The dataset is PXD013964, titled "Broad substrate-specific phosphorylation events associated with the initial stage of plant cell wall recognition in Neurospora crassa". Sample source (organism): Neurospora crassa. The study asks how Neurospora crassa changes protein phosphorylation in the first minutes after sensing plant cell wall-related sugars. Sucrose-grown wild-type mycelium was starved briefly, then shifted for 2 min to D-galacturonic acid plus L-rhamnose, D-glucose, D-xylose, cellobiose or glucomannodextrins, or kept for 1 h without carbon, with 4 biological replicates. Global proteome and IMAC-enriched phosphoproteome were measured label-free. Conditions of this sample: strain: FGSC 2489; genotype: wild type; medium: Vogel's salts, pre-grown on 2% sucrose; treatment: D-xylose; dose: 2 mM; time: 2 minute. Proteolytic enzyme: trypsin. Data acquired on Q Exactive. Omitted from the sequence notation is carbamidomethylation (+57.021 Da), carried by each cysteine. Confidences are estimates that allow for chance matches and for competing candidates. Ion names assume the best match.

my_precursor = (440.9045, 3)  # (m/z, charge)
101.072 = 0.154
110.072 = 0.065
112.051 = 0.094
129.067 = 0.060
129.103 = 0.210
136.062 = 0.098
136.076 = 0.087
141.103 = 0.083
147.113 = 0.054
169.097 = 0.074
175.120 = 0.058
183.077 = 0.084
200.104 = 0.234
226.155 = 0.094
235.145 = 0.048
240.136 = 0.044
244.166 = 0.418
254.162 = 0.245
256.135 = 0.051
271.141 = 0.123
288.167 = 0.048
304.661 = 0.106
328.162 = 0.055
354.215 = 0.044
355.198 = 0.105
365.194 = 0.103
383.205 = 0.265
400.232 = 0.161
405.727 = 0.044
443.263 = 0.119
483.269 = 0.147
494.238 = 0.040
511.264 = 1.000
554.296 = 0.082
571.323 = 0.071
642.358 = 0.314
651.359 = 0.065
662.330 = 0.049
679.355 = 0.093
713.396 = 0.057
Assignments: 147.113 y1 +K | 244.166 y2 +P | 443.263 y4 +AQ | 571.323 y5 +Q | 642.358 y6 +A | 713.396 y7 +A | 405.727 y8 2+ +P | 254.162 b2 +RP | 383.205 b3 +E | 511.264 b4 +Q | 256.135 b4 2+ | 304.661 b5 2+ +P | 679.355 b6 +A | 129.103 y1-H2O | 226.155 y2-H2O | 354.215 y3-H2O | 355.198 y3-NH3 | 554.296 y5-NH3 | 365.194 b3-H2O | 494.238 b4-NH3 | 662.330 b6-NH3 | 483.269 a4 | 651.359 a6 | 141.103 internal PA-CO | 169.097 internal PA | 200.104 internal AQ | 240.136 internal PAA | 271.141 internal AAQ | 328.162 internal QAQ | 101.072 immonium Q
First choice: RPEQPAAQAQPK
Probability correct: 99%
Close rivals: n/a
Calculated monoisotopic mass: 1319.6946 Da
Explained intensity: 85%
Backbone bonds with an ion: 9 of 11
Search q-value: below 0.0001
Precursor neutral mass: 1319.692 Da